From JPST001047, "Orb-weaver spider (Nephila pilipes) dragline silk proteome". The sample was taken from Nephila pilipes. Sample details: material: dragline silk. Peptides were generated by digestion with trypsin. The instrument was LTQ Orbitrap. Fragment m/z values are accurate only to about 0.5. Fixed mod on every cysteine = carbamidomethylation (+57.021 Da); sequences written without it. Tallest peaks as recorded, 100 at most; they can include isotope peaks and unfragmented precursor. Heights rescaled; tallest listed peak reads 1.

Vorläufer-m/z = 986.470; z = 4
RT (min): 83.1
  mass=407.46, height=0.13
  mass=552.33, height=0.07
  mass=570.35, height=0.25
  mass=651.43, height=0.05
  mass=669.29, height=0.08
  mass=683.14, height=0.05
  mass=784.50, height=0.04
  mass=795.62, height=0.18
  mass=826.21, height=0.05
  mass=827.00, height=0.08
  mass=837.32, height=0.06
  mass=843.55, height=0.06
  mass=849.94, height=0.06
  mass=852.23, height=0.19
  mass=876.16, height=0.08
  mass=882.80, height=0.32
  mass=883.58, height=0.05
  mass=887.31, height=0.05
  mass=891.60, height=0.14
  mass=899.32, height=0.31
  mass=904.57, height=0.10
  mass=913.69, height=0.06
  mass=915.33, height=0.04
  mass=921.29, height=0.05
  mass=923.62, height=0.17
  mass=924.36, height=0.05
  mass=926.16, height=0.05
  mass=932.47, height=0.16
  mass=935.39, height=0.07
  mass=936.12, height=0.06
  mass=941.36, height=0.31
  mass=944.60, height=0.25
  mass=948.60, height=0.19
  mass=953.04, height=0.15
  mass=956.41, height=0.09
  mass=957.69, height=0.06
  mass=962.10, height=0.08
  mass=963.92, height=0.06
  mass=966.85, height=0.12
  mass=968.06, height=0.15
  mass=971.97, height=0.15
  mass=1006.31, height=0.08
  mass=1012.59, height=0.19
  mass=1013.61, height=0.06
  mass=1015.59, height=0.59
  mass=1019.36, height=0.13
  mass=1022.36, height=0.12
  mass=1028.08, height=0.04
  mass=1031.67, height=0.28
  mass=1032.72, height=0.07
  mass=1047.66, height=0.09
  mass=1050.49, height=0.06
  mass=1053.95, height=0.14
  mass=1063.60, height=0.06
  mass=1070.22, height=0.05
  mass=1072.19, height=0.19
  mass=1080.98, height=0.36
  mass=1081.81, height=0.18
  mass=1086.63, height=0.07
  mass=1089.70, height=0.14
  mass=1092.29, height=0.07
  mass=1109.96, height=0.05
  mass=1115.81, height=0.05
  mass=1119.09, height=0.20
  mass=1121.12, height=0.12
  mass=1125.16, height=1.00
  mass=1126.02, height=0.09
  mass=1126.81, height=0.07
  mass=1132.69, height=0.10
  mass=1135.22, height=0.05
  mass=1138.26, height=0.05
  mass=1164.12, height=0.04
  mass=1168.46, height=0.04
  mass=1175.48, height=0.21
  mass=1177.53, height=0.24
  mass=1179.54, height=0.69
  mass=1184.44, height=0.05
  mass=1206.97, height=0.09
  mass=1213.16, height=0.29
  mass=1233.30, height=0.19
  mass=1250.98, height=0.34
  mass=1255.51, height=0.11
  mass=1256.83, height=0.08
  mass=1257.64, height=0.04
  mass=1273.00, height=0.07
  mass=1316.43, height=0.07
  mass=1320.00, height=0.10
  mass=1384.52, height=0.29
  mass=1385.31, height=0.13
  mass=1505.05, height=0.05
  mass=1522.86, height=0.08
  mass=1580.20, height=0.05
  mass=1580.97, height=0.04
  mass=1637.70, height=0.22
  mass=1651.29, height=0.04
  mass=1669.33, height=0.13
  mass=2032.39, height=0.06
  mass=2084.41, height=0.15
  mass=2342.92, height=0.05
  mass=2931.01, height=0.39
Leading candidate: GGLGNMESFINIFSDSLVSSGQIREEYIDDVYTMR
Match probability: 0.99
Bonds covered: 15 of 34
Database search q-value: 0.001
Neutral mass: 3941.851 Da
Fragment matches:
m/z 570.35: y4
m/z 669.29: y5
m/z 784.50: y6
m/z 899.32: y7
m/z 1012.59: y8
m/z 1175.48: y9
m/z 795.62: y12++
m/z 852.23: y13++
m/z 944.60: y15++
m/z 1031.67: y17++
m/z 1080.98: y18++
m/z 826.21: y21+++
m/z 1006.31: b10
m/z 941.36: b18++
m/z 1121.12: b22++
m/z 1177.53: b23++
m/z 1255.51: b24++
m/z 1320.00: b25++
m/z 1384.52: b26++
m/z 2931.01: b27
m/z 1522.86: b28++
m/z 1580.20: b29++
m/z 1637.70: b30++
m/z 552.33: y4-H2O
m/z 1022.36: y17-H2O++
m/z 1072.19: y18-H2O++
m/z 1273.00: y22-H2O++
m/z 1089.70: y28-H2O+++
m/z 1132.69: y29-H2O+++
m/z 876.16: b9-NH3
m/z 882.80: b17-H2O++
m/z 932.47: b18-H2O++
m/z 1019.36: b20-H2O++
m/z 1168.46: b23-H2O++
m/z 1233.30: b12 or y32-H2O+++
m/z 1013.61: y8 isotope